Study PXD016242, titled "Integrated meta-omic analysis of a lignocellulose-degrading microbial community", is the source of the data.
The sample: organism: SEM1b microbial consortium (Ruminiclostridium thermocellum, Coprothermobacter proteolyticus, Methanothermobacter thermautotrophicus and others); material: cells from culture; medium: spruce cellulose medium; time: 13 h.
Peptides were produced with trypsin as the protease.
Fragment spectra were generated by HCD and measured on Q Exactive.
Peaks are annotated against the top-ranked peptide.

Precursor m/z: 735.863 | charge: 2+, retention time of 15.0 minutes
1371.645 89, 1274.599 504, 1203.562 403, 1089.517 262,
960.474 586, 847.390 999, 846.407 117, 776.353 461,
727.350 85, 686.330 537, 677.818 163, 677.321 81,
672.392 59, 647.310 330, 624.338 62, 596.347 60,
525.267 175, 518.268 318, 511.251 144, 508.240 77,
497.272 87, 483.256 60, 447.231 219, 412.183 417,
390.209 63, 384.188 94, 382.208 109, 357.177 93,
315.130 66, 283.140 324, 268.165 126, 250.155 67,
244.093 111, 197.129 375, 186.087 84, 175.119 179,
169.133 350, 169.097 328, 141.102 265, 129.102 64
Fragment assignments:
175.119: y1
390.209: y3
447.231: y4
518.268: y5
647.310: y6
776.353: y7
847.390: y8
960.474: y9
1089.517: y10
1203.562: y11
1274.599: y12
1371.645: y13
686.330: y13²⁺
197.129: b2
268.165: b3
382.208: b4
511.251: b5
624.338: b6
677.321: y13-H2O²⁺
677.818: y13-NH3²⁺
250.155: b3-H2O
169.133: a2
483.256: a5
727.350: precursor-NH3²⁺
141.102: internal PA-CO
169.097: internal PA
186.087: internal AN
244.093: internal NE
283.140: internal PAN
315.130: internal ANE
357.177: internal NEL
412.183: internal PANE
525.267: internal PANEL
Top candidate: VPANELAEQ(+0.98)AGSQR, probability 99%
Modifications: deamidation on Q9
Formula: C60H99N19O24
Calculated mass: 1469.7110 Da
Matched intensity: 94%
Bonds covered: 12 of 13
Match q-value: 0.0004